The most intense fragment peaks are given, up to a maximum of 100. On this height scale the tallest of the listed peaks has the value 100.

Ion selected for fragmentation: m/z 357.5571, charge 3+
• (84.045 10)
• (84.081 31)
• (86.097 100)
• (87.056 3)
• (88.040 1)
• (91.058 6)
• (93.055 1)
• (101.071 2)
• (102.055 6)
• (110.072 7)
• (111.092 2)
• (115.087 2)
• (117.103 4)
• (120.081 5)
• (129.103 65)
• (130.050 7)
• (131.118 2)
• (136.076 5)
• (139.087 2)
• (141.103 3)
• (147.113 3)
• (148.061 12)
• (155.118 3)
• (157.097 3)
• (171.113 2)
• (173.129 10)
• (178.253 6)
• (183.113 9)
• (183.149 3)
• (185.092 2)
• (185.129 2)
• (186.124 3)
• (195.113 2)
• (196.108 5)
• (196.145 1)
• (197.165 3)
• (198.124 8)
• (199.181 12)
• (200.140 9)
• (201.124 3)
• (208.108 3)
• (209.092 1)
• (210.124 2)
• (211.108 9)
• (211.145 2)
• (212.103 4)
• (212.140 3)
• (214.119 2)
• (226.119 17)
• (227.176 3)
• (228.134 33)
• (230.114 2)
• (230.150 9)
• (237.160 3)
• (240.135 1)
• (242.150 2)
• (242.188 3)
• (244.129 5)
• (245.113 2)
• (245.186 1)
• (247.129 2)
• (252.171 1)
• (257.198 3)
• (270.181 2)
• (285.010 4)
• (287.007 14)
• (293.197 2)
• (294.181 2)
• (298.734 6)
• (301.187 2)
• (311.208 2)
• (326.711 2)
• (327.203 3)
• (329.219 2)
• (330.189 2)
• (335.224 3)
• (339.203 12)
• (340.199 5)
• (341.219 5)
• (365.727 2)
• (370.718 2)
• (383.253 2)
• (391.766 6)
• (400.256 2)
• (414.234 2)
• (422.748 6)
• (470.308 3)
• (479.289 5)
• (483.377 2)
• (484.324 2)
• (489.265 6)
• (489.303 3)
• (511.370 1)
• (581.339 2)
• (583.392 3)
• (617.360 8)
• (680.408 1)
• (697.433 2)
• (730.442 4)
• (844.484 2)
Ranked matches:
  LLNLKKNVE, 0.99
Molecular formula: C48H87N13O14; Error: -0.1 ppm; Bonds covered: 7 of 8; Observed mass: 1069.649 Da; Order taken from the database: K6-N7
Peaks accounted for: 148.06: y1 | 247.13: y2 | 489.27: y4 | 617.36: y5 | 730.44: y6 | 365.73: y6^2+ | 844.48: y7 | 422.75: y7^2+ | 479.29: y8^2+ | 227.18: b2 | 341.22: b3 | 130.05: y1-H2O | 414.23: y7-NH3^2+ | 199.18: a2 | 470.31: internal KKNV | 484.32: internal NLKK | 84.05: imm(E-H2O) | 84.08: imm(K-NH3) | 86.10: imm(L/I) | 87.06: imm(N) | 102.06: imm(E)

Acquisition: Species: Homo sapiens. Experimental condition: material: cell lysate affinity pull-down; extract: anti-HA pull-down. Digestion: Glu-C. Data were collected with HCD fragmentation on Orbitrap Fusion Lumos.